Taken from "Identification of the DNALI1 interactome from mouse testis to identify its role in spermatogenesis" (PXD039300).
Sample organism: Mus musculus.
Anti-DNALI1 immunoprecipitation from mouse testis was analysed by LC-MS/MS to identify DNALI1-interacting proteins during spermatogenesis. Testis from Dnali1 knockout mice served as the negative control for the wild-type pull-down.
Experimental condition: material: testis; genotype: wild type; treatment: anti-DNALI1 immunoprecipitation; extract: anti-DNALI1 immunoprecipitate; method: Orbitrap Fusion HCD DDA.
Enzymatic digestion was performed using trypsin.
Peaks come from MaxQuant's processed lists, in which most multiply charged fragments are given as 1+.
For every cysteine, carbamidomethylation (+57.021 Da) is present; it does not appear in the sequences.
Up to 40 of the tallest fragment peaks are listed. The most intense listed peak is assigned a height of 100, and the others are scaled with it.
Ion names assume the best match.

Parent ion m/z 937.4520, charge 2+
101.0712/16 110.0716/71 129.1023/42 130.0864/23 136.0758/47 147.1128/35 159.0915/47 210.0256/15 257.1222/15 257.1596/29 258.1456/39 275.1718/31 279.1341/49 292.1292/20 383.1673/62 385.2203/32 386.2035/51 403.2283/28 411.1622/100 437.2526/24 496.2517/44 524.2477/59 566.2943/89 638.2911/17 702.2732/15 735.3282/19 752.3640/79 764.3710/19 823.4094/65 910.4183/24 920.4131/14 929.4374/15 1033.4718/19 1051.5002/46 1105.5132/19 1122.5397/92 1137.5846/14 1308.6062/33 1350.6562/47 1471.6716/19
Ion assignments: y1 +K 147.1128, y2 +Q 275.1718, y3 +Q 403.2283, y4 +Y 566.2943, y5 +W 752.3640, y6 +A 823.4094, y10 1350.6562, b4 411.1622, b5 +I 524.2477, b6 +N 638.2911, b9 +NWL 1051.5002, b10 +A 1122.5397, b11 +W 1308.6062, b12 +Y 1471.6716, y1-H2O 129.1023, y1-NH3 130.0864, y2-H2O 257.1596, y2-NH3 258.1456, y3-H2O 385.2203, y3-NH3 386.2035, b8-H2O 920.4131, b9-H2O 1033.4718, b10-NH3 1105.5132, a4 383.1673, a5 496.2517, internal QQ 257.1222, internal YQ 292.1292, Q immonium 101.0712, H immonium 110.0716, Y immonium 136.0758, W immonium 159.0915
Peptide: ASDHINNWLAWYQQK (very high, 99%)
Modified residues: none; Elemental formula: C86H120N24O24; Backbone bonds with an ion: 9 of 14; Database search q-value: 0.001; Protein's organism: Mus musculus